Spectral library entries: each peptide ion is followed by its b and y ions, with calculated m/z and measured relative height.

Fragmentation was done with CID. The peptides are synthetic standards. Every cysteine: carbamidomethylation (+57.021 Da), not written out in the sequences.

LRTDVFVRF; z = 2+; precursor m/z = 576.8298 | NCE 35
270.192 100 b_2
322.187 33 y_2
421.256 67 y_3
486.267 999 b_4
494.290 500 b_8 2+
520.288 233 y_8 2+
568.324 500 y_4
585.336 100 b_5
667.393 833 y_5
732.404 300 b_6
782.420 100 y_6
831.472 300 b_7
883.467 333 y_7

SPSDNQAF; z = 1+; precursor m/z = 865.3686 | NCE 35
365.182 30 y_3
387.151 50 b_4
479.225 90 y_4
501.194 170 b_5
594.252 350 y_5
629.253 619 b_6
681.284 50 y_6
700.290 999 b_7
778.337 50 y_7

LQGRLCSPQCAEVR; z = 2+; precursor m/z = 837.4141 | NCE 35
242.150 10 b_2
274.187 410 y_2
299.171 20 b_3
403.230 80 y_3
455.272 120 b_4
456.740 40 b_8 2+
473.724 20 y_8 2+
474.267 60 y_4
520.769 30 b_9 2+
568.357 90 b_5
600.784 20 b_10 2+
634.298 80 y_5
636.303 30 b_11 2+
688.332 30 y_11 2+
700.824 50 b_12 2+
716.843 90 y_12 2+
728.387 140 b_6
750.358 60 b_13 2+
762.356 80 y_6
780.872 70 y_13 2+
815.419 360 b_7
859.409 649 y_7
912.472 30 b_8
946.441 380 y_8
1040.531 250 b_9
1106.472 400 y_9
1200.561 50 b_10
1219.556 410 y_10
1271.598 100 b_11
1375.657 10 y_11
1400.641 999 b_12
1499.709 290 b_13

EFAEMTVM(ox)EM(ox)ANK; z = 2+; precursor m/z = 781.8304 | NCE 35
261.156 60 y_2
277.118 40 b_2
332.193 130 y_3
348.155 60 b_3
427.691 40 y_7 2+
477.198 150 b_4
478.215 30 y_8 2+
479.228 150 y_4
543.735 110 y_9 2+
608.238 490 b_5
643.775 190 y_11 2+
709.286 160 b_6
717.309 160 y_12 2+
755.306 809 y_6
808.355 100 b_7
854.375 390 y_7
955.390 999 b_8
1084.433 60 b_9
1086.463 609 y_9
1215.505 210 y_10
1231.468 80 b_10
1286.542 120 y_11
1302.505 80 b_11
1416.548 130 b_12

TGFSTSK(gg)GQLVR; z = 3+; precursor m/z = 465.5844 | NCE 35
159.076 130 b_2
175.119 80 y_1
258.169 30 y_4 2+
274.187 180 y_2
286.679 30 y_5 2+
306.145 170 b_3
387.271 290 y_3
393.177 70 b_4
407.748 220 y_6 2+
412.201 70 b_7 2+
440.712 90 b_8 2+
451.264 210 y_7 2+
494.225 40 b_5
501.788 310 y_8 2+
504.741 50 b_9 2+
515.330 160 y_4
545.304 719 y_9 2+
561.283 70 b_10 2+
572.352 400 y_5
581.257 30 b_6
610.817 120 b_11 2+
618.838 999 y_10 2+
647.349 240 y_11 2+
823.394 30 b_7
901.521 10 y_7

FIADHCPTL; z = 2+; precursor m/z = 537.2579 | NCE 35
233.150 470 y_2
261.160 270 b_2
292.645 20 b_5 2+
330.202 70 y_3
332.197 40 b_3
371.663 20 y_6 2+
407.182 70 y_7 2+
447.224 20 b_4
463.724 210 y_8 2+
471.711 999 b_8 2+
490.233 60 y_4
584.283 40 b_5
627.292 50 y_5
742.319 100 y_6
744.313 110 b_6
813.356 969 y_7
841.366 20 b_7
926.440 40 y_8
942.414 440 b_8

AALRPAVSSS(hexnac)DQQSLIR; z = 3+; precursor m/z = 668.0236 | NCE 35
244.663 80 y_4 2+
256.166 20 b_3
288.203 679 y_2
290.682 20 b_6 2+
340.216 220 b_7 2+
372.722 260 y_6 2+
383.732 130 b_8 2+
401.287 539 y_3
412.267 230 b_4
427.248 320 b_9 2+
430.235 200 y_7 2+
488.319 999 y_4
575.291 180 y_8 2+
580.357 10 b_6
616.378 799 y_5
618.807 50 y_9 2+
629.817 150 b_11 2+
662.323 50 y_10 2+
679.425 410 b_7
693.847 100 b_12 2+
711.857 80 y_11 2+
744.436 440 y_6
747.376 380 y_12 2+
757.876 290 b_13 2+
766.457 200 b_8
795.902 110 y_13 2+
801.392 20 b_14 2+
853.489 200 b_9
857.934 150 b_15 2+
859.463 390 y_7
873.953 230 y_14 2+
914.476 609 b_16 2+
966.013 20 y_16 2+
1143.600 50 b_10
1149.575 100 y_8
1386.686 20 b_12
1493.744 30 y_12